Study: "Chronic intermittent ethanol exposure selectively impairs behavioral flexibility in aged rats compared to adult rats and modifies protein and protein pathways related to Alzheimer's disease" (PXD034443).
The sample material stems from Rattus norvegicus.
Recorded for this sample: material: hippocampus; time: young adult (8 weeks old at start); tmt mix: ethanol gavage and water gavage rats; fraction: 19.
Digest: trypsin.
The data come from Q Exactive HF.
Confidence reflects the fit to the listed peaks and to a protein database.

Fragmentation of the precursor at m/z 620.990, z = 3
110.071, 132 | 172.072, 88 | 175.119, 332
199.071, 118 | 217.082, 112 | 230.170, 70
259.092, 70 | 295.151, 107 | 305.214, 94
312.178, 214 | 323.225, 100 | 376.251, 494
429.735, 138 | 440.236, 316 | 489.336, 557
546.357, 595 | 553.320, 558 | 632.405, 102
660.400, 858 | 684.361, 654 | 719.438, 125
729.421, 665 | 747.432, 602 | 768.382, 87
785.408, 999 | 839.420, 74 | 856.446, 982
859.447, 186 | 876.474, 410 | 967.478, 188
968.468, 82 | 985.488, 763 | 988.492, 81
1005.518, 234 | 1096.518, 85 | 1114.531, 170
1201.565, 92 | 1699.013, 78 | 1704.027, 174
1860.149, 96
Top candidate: (tmtpro)-ALGNSEEATMLQHR
Posterior probability: 0.99
Modifications: a TMTpro tag on the N-terminus | Share of listed intensity explained: 94% | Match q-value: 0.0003 | From protein: Utrophin (Utrn, G3V7L1) | Species: Rattus norvegicus | Observed mass: 1859.948 Da | Order not shown by the fragments: none
Peak labels:
110.071  immonium H
172.072  int(GN)
175.119  y1
199.071  int(SE-H2O)
217.082  int(SE)
259.092  int(EE)
295.151  y2-NH3
305.214  whole tag
312.178  y2
376.251  b1
440.236  y3
489.336  b2
546.357  b3
553.320  y4
632.405  a4
660.400  b4
684.361  y5
719.438  a5
729.421  b5-H2O
747.432  b5
768.382  y6-NH3
785.408  y6
839.420  y7-NH3
856.446  y7
859.447  b6-NH3
876.474  b6
967.478  y8-H2O
968.468  y8-NH3
985.488  y8
988.492  b7-NH3
1005.518  b7
1096.518  y9-H2O
1114.531  y9
1201.565  y10